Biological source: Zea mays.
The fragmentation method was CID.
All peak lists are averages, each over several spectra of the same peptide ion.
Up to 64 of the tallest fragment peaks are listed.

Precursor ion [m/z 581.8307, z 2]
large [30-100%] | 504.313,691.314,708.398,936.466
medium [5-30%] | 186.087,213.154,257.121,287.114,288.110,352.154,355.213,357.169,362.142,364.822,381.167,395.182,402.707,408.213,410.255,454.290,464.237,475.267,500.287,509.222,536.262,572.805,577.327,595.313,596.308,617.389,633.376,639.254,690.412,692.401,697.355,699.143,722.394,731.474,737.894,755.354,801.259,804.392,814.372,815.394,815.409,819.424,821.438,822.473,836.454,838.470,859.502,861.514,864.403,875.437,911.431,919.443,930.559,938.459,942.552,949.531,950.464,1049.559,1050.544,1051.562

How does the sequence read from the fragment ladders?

In neutral form, the 2+ precursor at m/z 581.8307 has a mass of 1161.647 Da.

Reading the y ions from the C-terminus, with water plus a proton (19.018) as the start:
y? 464.237: +445.219 = an unassigned stretch
y? 577.327: +113.090 = L/I
y? 690.412: +113.085 = L/I
y? 821.438: +131.026 = M
y? 936.466: +115.028 = D
y? 1049.559: +113.093 = L/I
Going from the last y ion to the whole peptide (MH+): 113.10 = L/I

These singly charged ions give only part of the sequence: LLDMLL[gap 445.219]. Read L as L or I.

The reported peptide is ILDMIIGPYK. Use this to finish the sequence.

The gap of 445.219 is GPYK, calculated 445.233.
Its calculated mass is 1161.647 Da, and the precursor gives 1161.647.

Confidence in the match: 0.99
Assigned peaks: 402.707 y7-NH3 2+, 464.237 y4, 572.805 precursor-H2O 2+, 577.327 y5, 690.412 y6, 804.392 y7-NH3, 821.438 y7, 919.443 y8-NH3, 936.466 y8, 1049.559 y9